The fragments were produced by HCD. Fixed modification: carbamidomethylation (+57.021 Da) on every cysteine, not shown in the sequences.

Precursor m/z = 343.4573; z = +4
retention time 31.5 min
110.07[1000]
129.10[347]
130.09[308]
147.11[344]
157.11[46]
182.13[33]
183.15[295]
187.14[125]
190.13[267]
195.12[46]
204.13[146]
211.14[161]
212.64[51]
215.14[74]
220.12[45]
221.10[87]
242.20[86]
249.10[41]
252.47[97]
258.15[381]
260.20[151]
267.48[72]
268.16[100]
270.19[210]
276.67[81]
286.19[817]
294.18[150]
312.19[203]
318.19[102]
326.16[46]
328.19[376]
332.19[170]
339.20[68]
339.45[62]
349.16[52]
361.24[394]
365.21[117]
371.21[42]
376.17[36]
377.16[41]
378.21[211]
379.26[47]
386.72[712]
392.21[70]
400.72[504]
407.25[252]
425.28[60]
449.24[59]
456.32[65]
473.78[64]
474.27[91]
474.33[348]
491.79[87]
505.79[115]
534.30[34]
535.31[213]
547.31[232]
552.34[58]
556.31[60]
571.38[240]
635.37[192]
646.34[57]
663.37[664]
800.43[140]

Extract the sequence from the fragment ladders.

The precursor appears at m/z 343.4573 with charge 4+; its neutral mass is 1369.800 Da.

Stepping through the y ions from the C-terminus, beginning from water plus a proton (19.018):
y1 147.11: +128.09 = K
y2 260.20: +113.09 = L/I
y3 361.24: +101.04 = T
y4 474.33: +113.09 = L/I
y5 571.38: +97.05 = P
How far from the last y ion to MH+? 799.43 = a gap, not read here

b fragments, read from the N-terminus, starting with one proton (1.007):
b2 270.19: +269.18 = maybe L/I + R; order not shown
b3 407.25: +137.06 = H
b4 535.31: +128.06 = Q
b5 663.37: +128.06 = Q
b6 800.43: +137.06 = H

These steps get as far as <269.18>HQQHPLTLK, leaving the gaps open. I and L are not distinguished.

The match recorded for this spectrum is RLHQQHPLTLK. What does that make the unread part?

The gap of 269.18 is RL, calculated 269.185.
Its calculated mass is 1369.794 Da, and the precursor gives 1369.800.

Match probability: 0.99
Marked peaks:
- 147.11: y1
- 260.20: y2
- 361.24: y3
- 474.33: y4
- 571.38: y5
- 286.19: y5^2
- 270.19: b2
- 407.25: b3
- 204.13: b3^2
- 535.31: b4
- 268.16: b4^2
- 663.37: b5
- 332.19: b5^2
- 800.43: b6
- 400.72: b6^2
- 267.48: b6^3
- 449.24: b7^2
- 505.79: b8^2
- 556.31: b9^2
- 371.21: b9^3
- 129.10: y1-18
- 130.09: y1-17
- 456.32: y4-18
- 473.78: y8-18^2
- 474.27: y8-17^2
- 195.12: b3-18^2
- 646.34: b5-17
- 392.21: b6-17^2
- 547.31: b9-18^2
- 242.20: a2
- 635.37: a5
- 339.20: precursor-17^4
- 183.15: int PL-28
- 187.14: int LT-28
- 211.14: int PL
- 215.14: int LT
- 294.18: int PLT-18
- 312.19: int PLT
- 425.28: int PLTL
- 110.07: imm(H)
- 339.45: precursor-17^4 isotope